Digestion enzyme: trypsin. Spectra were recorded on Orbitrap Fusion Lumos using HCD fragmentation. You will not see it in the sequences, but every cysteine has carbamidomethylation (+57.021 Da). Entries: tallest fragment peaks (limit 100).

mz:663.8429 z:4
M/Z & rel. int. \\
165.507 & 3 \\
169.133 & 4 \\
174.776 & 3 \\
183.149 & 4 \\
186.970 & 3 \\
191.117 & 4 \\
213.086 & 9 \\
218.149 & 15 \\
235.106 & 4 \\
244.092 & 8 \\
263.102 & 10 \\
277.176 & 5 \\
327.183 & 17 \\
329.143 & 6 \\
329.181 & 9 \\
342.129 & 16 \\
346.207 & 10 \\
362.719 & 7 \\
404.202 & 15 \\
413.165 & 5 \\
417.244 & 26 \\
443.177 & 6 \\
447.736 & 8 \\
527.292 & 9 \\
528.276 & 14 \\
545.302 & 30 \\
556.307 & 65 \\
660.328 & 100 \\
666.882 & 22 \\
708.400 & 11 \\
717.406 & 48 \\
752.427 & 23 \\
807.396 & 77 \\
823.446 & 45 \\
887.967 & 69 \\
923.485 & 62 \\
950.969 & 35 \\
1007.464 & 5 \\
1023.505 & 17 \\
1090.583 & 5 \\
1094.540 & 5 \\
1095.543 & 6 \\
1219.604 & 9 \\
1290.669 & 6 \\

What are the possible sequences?
#1 KVAAGEPVPERVVTPDEAFDQAQAK (prob. 90%)

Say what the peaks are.
213.09 -> int PD, 218.15 -> y2, 235.11 -> int FD-CO, 244.09 -> int DQ, 263.10 -> int FD, 327.18 -> b7(2+), 329.14 -> int AAGE, 329.18 -> y3-NH3, 342.13 -> int PDE, 346.21 -> y3, 404.20 -> y7(2+), 413.17 -> int PDEA, 417.24 -> y4, 443.18 -> int TPDE, 528.28 -> y5-NH3, 545.30 -> y5, 556.31 -> b6, 660.33 -> y6, 666.88 -> b13(2+), 708.40 -> b14-H2O(2+), 717.41 -> b14(2+), 752.43 -> b8, 807.40 -> y7, 823.45 -> b16(2+), 887.97 -> b17(2+), 923.49 -> b18(2+), 950.97 -> y17(2+)

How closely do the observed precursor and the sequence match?
The theoretical m/z is 663.8462, which gives an error of -4.9 ppm.